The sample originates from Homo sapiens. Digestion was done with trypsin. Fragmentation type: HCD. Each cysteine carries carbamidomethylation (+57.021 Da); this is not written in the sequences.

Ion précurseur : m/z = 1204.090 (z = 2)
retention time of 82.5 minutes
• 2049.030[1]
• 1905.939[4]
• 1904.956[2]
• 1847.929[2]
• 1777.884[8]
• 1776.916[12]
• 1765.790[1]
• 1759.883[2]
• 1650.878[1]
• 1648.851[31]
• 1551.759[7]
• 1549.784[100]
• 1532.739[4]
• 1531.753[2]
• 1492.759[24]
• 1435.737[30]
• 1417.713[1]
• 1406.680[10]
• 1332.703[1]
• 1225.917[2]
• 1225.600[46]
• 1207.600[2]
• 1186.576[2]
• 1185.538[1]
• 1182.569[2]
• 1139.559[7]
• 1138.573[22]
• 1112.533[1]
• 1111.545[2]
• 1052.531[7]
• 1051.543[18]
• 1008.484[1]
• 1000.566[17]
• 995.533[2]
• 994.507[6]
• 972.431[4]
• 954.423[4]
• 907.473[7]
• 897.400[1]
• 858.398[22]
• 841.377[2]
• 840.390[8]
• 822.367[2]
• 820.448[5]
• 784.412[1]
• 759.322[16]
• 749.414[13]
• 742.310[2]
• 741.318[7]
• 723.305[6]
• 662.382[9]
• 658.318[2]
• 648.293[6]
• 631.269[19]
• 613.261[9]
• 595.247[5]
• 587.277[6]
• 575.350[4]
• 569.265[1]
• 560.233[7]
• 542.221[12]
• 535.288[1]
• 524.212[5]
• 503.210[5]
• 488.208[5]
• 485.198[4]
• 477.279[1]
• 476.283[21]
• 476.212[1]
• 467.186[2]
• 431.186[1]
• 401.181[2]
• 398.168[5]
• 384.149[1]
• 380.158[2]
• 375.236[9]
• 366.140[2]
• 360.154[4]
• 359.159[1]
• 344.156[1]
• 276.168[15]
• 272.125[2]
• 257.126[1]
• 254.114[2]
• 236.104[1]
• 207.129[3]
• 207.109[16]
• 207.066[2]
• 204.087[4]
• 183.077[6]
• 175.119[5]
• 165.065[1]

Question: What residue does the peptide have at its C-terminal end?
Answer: Arginine (R)

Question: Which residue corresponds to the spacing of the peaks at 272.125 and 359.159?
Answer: Delta = 87.034; match: serine (S) (residue mass 87.032).

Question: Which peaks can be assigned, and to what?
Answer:
175.119 y1 +R
276.168 y2 +T
375.236 y3 +V
476.283 y4 +T
575.350 y5 +V
662.382 y6 +S
749.414 y7 +S
820.448 y8 +A
907.473 y9 +S
994.507 y10 +S
1051.543 y11 +G
1138.573 y12 +S
1225.600 y13 +S
1435.737 y15 +PI
1492.759 y16 +G
1549.784 y17 +G
1648.851 y18 +V
1776.916 y19 +Q
1847.929 y20 +A
1904.956 y21 +G
2049.030 y23 +GS
272.125 b3 +(+42.01)-ASA
359.159 b4 +S
503.210 b6 +GS
560.233 b7 +G
631.269 b8 +A
759.322 b9 +Q
858.398 b10 +V
972.431 b12 +GG
1182.569 b14 +PI
1207.600 y13-18
1417.713 y15-18
1531.753 y17-18
1532.739 y17-17
1759.883 y19-17
183.077 b2-18
254.114 b3-18
398.168 b5-18
485.198 b6-18
542.221 b7-18
613.261 b8-18
741.318 b9-18
742.310 b9-17
840.390 b10-18
841.377 b10-17
897.400 b11-18
954.423 b12-18
257.126 internal GAQ
344.156 internal SGAQ

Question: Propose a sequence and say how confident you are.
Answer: (+42.01)-ASASGSGAQVGGPISSGSSASSVTVTR
P(correct): 99%

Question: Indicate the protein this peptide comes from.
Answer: Prelamin-A/C (LMNA, P02545), residues 598 to 624.

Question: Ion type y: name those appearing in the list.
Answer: y1, y2, y3, y4, y5, y6, y7, y8, y9, y10, y11, y12, y13, y15, y16, y17, y18, y19, y20, y21 and y23.